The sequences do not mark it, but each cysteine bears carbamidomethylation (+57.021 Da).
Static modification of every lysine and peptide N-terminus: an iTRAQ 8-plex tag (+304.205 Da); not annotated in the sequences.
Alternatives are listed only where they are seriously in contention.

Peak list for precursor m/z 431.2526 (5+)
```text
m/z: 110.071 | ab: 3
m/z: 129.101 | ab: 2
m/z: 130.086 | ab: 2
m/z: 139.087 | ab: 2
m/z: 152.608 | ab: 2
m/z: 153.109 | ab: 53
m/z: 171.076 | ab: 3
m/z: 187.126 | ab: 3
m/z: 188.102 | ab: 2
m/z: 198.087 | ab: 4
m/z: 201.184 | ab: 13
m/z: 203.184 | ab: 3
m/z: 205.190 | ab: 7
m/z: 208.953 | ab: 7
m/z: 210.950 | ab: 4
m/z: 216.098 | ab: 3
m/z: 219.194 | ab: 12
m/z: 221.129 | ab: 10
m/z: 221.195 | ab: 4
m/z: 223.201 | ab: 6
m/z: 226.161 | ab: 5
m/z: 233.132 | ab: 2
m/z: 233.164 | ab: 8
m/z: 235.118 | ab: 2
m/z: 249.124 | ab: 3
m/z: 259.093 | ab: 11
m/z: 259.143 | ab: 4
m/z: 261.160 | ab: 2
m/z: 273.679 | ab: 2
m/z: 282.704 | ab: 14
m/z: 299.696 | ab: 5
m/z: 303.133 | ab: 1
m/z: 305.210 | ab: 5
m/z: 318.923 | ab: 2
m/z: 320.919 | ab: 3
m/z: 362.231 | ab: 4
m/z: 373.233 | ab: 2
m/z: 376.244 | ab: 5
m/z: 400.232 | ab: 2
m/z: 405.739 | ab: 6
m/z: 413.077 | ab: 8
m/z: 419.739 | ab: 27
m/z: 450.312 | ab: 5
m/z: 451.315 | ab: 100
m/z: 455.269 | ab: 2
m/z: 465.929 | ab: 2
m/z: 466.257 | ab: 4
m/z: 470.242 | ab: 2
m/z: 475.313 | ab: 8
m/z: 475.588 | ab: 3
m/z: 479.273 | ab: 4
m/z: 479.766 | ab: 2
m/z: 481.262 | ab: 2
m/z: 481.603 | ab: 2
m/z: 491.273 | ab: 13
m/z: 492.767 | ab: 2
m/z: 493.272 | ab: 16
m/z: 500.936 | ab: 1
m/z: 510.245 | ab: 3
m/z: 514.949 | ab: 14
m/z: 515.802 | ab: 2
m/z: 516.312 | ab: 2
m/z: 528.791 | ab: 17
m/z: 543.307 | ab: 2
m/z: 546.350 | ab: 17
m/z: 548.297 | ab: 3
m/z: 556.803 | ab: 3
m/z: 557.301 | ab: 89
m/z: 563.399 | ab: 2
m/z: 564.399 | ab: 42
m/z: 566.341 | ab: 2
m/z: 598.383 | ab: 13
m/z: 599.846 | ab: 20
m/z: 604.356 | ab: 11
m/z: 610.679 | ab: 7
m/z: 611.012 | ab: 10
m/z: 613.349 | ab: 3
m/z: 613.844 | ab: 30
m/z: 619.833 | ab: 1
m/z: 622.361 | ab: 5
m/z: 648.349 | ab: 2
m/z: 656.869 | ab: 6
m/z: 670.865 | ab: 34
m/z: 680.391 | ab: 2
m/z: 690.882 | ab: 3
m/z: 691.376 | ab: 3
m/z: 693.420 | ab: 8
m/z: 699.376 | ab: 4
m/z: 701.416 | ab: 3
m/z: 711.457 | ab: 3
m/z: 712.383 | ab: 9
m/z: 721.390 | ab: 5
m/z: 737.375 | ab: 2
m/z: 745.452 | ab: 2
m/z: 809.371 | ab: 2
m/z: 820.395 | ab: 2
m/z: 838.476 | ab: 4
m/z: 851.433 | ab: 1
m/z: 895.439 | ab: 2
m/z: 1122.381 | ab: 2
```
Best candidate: GELPHFAGINTFLK
Certainty: secure, 99%
Mass error: -1.7 ppm
Share of listed intensity explained: 57%
Neutral mass: 2151.227 Da
Stretches of unproven order: none
Fragment annotation:
110.071 immonium H
188.102 NT-CO internal
198.087 NT-H2O internal
216.098 NT internal
221.129 TF-CO internal
226.161 y1++
233.164 FL-CO internal
235.118 PH internal
249.124 TF internal
261.160 FL internal
282.704 y2++
305.210 cleaved tag
362.231 b1
419.739 b5++
451.315 y1
455.269 y5-NH3++
491.273 b2
493.272 b6++
510.245 PHFAG internal
528.791 b7++
548.297 b8-H2O++
557.301 b8++
564.399 y2
604.356 b3
613.844 b9++
670.865 b10++
701.416 b4
711.457 y3
712.383 b11-H2O++
721.390 b11++
838.476 b5

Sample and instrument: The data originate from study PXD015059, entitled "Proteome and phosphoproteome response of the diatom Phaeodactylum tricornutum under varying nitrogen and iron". Organism of origin: Phaeodactylum tricornutum. Experimental condition: material: cells. Digested with trypsin. Tandem mass spectra were obtained on LTQ Orbitrap Velos.